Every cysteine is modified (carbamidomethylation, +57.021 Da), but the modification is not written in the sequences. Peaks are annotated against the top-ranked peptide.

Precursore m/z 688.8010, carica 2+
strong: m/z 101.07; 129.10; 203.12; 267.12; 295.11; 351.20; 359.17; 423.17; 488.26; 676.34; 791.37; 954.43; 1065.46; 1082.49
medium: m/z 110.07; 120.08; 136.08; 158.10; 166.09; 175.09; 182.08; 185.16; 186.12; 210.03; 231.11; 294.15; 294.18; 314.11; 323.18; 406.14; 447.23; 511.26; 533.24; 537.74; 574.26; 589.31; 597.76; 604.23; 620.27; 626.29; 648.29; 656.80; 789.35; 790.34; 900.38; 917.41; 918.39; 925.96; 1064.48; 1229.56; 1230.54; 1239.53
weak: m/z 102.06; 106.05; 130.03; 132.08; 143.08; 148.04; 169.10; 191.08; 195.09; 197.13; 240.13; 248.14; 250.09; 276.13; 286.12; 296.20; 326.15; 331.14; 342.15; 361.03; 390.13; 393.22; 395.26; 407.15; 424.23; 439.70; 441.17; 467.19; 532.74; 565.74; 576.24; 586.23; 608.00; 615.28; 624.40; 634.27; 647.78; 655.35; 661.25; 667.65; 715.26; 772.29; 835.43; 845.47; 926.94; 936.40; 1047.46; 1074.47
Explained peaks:
Q immonium 101.07
H immonium 110.07
F immonium 120.08
Y immonium 136.08
y_1 166.09
internal-GK 186.12
internal-HG 195.09
b_2-CH4SO 231.11
internal-FQ-CO 248.14
a_2 267.12
internal-FQ 276.13
y_2 294.18
b_2 295.11
internal-HGK 323.18
internal-STH 326.15
y_3 351.20
b_3-CH4SO 359.17
b_3-NH3 406.14
internal-QYD 407.15
b_3 423.17
internal-DSTH 441.17
y_4 488.26
y_9-H2O++ 532.74
y_9-NH3++ 533.24
b_4 586.23
y_5 589.31
y_10++ 615.28
parent-CH4SO++ 656.80
y_6 676.34
y_7 791.37
y_8 954.43
y_9-H2O 1064.48
y_9-NH3 1065.46
y_9 1082.49
y_10 1229.56
Ranked matches: {"M[+15.9949]FQYDSTHGKF": "high, 99%"}
Calculated monoisotopic mass: 1375.5867 Da
Cleavages seen: 10 of 10
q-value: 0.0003
Species: Homo sapiens
Order taken from the database: none

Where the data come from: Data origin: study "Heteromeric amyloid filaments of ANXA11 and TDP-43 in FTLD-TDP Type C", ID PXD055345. Sample organism: Homo sapiens. Proteolysis: chymotrypsin. Fragmentation by HCD; spectra measured on Q Exactive Plus.